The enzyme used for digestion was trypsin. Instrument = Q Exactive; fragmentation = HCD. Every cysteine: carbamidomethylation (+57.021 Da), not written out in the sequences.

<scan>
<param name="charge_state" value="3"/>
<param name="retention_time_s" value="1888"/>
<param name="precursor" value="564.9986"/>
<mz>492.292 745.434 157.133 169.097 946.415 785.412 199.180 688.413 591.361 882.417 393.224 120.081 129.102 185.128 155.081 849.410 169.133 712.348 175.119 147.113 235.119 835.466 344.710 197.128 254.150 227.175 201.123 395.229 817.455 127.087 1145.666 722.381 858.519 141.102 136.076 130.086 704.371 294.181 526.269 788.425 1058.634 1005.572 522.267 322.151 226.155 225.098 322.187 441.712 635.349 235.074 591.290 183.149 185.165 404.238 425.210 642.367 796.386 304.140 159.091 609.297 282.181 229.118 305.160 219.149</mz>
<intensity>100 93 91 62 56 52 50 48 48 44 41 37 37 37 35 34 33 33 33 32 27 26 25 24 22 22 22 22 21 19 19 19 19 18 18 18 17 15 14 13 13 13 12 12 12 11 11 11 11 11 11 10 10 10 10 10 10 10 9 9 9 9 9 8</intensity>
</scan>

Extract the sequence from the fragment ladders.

Taking the precursor at m/z 564.9986 with its charge of 3+, we get a neutral mass of 1691.974 Da.

y series, read from the C-terminus, starting from water plus a proton (19.018):
y1 175.119: +156.101 = R
y2 322.187: +147.068 = F
y3 393.224: +71.037 = A
y4 492.292: +99.068 = V
y5 591.361: +99.069 = V
y6 688.413: +97.052 = P
y7 745.434: +57.021 = G
y8 858.519: +113.085 = L/I
y10 1058.634: +200.115 = a mass that would fit L/I + S, or T + V
y11 1145.666: +87.032 = S
From the end of the y ladder to the whole peptide (MH+): 547.32 = unidentified residues

b ladder (N-terminus first), start = proton (1.007):
b2 227.175: +226.168 = a gap consistent with L/I + L/I
b(n) 635.349: +408.174 = unidentified residues
b(n) 722.381: +87.032 = S
b(n) 835.466: +113.085 = L/I
b(n) 1005.572: +170.106 = a mass that would fit A + V, or G + L/I

The complement of y 1145.666 lies 321.15 from b 227.175: unidentified residues

Combined: <gap 226.168><gap 321.15>SSLLGPVVAFR. These steps give only the mass of each gap. L stands for leucine or isoleucine, which have the same mass.

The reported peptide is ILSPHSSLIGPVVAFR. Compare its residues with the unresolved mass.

226.168 Da is IL, whose residues add up to 226.168.
321.15 Da is SPH, whose residues add up to 321.144.
Peptide mass: 1691.972 Da (calculated).

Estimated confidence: very strong, 99%
Assigned peaks: y4 (492.292); y7 (745.434); a2 (199.180); y6 (688.413); y5 (591.361); y3 (393.224); Imm-F (120.081); int(GP) (155.081); int(PV-CO) (169.133); y1 (175.119); int(PH) (235.119); b8 (835.466); y6^2+ (344.710); int(PV) (197.128); int(GPV) (254.150); b2 (227.175); int(LS) (201.123); b8-H2O (817.455); int(GP-CO) (127.087); y11 (1145.666); b7 (722.381); y8 (858.519); b7-H2O (704.371); y10 (1058.634); b10 (1005.572); int(PHSSL) (522.267); int(SPH) (322.151); int(HS) (225.098); y2 (322.187); b6 (635.349); int(HSSL) (425.210); int(SPH-H2O) (304.140); y2-NH3 (305.160)
Looks chimeric with: ALSM(ox)WMTFK, charge 2, m/z 565.77; its peaks: y1 (147.113); b2 (185.128); y2 (294.181); y3 (395.229); y4 (526.269); y5 (712.348); y7 (946.415)